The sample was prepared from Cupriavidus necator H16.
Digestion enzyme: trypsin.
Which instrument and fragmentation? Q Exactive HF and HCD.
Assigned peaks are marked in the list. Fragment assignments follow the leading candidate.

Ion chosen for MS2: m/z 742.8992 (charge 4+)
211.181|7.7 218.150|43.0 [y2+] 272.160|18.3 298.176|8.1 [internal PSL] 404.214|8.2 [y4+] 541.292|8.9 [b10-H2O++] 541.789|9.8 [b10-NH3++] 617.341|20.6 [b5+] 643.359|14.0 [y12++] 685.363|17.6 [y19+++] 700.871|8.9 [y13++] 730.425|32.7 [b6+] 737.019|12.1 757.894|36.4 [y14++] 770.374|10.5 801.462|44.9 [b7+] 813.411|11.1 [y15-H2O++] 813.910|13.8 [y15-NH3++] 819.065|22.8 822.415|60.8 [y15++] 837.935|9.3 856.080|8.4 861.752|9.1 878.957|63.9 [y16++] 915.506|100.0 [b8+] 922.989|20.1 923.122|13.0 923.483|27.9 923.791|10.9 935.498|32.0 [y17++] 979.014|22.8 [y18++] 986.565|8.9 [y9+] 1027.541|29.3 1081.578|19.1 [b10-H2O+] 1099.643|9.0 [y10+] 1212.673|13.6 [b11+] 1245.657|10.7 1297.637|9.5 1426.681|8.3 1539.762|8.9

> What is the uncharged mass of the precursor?
Multiplying (m/z − 1.00728) by 4 gives a neutral mass of 2967.568 Da.

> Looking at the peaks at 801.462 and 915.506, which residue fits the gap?
The gap equals 114.044 and corresponds to asparagine (N), which has a residue mass of 114.043.

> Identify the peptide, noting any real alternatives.
LRFEAIANPSLLENDADLAIRIEADAK
How sure: confident, 99%

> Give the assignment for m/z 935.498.
m/z 935.498 = y17++; the last 17 residues (LLENDADLAIRIEADAK), charge 2+.

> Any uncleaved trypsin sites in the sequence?
It contains 2, located after R2 and R21.

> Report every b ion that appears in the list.
b5, b6, b7, b8 and b11.